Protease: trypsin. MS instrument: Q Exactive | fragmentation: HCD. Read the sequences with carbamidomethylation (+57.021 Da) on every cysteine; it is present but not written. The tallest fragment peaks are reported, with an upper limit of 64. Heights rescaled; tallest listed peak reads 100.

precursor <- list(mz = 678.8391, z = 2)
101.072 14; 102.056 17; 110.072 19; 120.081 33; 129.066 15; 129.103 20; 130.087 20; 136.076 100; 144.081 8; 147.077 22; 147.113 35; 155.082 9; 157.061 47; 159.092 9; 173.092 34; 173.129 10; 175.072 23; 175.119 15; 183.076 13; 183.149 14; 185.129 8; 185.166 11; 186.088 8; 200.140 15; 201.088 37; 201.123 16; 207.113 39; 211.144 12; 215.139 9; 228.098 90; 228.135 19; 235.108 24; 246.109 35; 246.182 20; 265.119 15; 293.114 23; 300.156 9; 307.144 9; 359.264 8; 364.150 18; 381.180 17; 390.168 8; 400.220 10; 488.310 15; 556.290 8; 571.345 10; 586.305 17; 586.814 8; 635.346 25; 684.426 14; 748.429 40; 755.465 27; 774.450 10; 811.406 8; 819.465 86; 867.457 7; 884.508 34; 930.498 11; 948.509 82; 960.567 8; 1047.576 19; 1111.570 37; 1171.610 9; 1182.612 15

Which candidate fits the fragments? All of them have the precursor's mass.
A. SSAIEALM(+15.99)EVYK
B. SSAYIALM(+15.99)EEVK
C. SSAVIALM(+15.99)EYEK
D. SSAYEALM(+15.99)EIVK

SSAYEALM(+15.99)EIVK, candidate D. Per candidate, the matched b and y ions number 6 for A, 8 for B, 6 for C and 13 for D.

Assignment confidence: very high
Peak annotations: immonium Y (136.08), b3-H2O (228.10), y7 (819.47), y8 (948.51), b2-H2O (157.06), y6 (748.43), internal AY-CO (207.11), internal EA (201.09), y9 (1111.57), b3 (246.11), y1 (147.11), y8-CH4SO (884.51), internal EA-CO (173.09), y7-CH4SO (755.47), y5 (635.35), internal AY (235.11), internal YE (293.11), b2 (175.07), a2 (147.08), y2 (246.18), y1-H2O (129.10), y1-NH3 (130.09), y9-CH4SO (1047.58), internal AYE (364.15), immonium E (102.06), internal YE-CO (265.12), y10 (1182.61), y4 (488.31), y6-CH4SO (684.43), internal EA-H2O (183.08), y8-H2O (930.50), y5-CH4SO (571.35), internal LM(+15.99)E (390.17), internal AL (185.13), y3 (359.26), y9++ (556.29)